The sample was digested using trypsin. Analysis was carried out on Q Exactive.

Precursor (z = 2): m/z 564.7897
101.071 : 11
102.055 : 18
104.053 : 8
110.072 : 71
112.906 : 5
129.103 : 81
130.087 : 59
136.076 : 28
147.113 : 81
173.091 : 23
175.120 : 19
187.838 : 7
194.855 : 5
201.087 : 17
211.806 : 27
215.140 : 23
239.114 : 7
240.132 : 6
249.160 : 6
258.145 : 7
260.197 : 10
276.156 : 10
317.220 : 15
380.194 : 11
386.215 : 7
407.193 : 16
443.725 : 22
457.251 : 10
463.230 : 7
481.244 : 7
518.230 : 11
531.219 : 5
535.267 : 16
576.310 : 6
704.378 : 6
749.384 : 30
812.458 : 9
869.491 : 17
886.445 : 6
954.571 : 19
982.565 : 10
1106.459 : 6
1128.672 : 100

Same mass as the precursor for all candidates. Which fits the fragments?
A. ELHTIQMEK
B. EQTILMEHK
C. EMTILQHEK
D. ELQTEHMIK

ELHTIQMEK, option A. Ion matches (b and y): 8 for A, 1 for B, 2 for C and 4 for D.

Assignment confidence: very strong, 99%
Fragment annotation: 101.071 immonium Q; 102.055 a1; 104.053 immonium M; 110.072 immonium H; 129.103 y1-H2O; 130.087 y1-NH3; 147.113 y1; 215.140 a2; 239.114 internal-HT; 258.145 y2-H2O; 276.156 y2; 380.194 b3; 407.193 y3; 443.725 y7++; 463.230 b4-H2O; 481.244 b4; 518.230 y4-NH3; 576.310 b5-H2O; 704.378 b6-H2O; 749.384 y6; 886.445 y7